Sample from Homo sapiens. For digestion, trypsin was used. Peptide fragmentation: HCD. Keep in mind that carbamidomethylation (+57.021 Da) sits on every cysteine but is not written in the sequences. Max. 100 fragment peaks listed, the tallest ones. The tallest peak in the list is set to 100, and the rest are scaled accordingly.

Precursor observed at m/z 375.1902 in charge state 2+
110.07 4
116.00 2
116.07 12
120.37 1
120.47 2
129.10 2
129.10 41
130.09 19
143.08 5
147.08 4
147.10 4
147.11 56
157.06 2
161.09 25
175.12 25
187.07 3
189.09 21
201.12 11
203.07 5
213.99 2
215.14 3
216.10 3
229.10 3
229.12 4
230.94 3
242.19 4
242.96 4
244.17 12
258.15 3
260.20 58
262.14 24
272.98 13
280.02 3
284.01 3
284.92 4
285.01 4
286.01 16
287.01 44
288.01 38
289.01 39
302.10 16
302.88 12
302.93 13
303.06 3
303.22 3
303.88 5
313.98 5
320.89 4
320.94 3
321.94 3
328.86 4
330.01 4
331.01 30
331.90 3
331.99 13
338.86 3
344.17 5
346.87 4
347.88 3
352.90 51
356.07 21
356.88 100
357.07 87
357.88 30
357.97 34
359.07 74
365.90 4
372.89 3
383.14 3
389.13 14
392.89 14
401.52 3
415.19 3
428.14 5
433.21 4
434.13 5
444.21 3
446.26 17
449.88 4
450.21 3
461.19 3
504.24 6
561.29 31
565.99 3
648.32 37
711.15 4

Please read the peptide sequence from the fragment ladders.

The precursor ion at m/z 375.1902 carries charge 2+, so its neutral mass is 748.366 Da.

y series, read from the C-terminus, starting from water plus a proton (19.018):
y1 147.11: +128.09 = K
y2 260.20: +113.09 = L/I
y? 446.26: +186.06 = possibly W, or A + D, or E + G
y? 561.29: +115.03 = D
y? 648.32: +87.03 = S
From: last y ion; to: whole peptide (MH+); difference: 101.05 = T

What the steps support is TSD<gap 186.06>LK; they leave the rest open. I and L are not distinguished.

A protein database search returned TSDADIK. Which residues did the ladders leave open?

186.06 = AD (calculated 186.064)
Total: 748.360 Da calculated, 748.366 Da from the precursor.

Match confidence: fairly high, 90%
Runners-up: TSDADLK, very low, 10%
Peak annotations (first sequence):
- 129.10: y1-H2O
- 130.09: y1-NH3
- 147.11: y1
- 161.09: a2
- 189.09: b2
- 242.19: y2-H2O
- 260.20: y2
- 302.10: DAD internal
- 389.13: SDAD internal
- 446.26: y4
- 561.29: y5
- 648.32: y6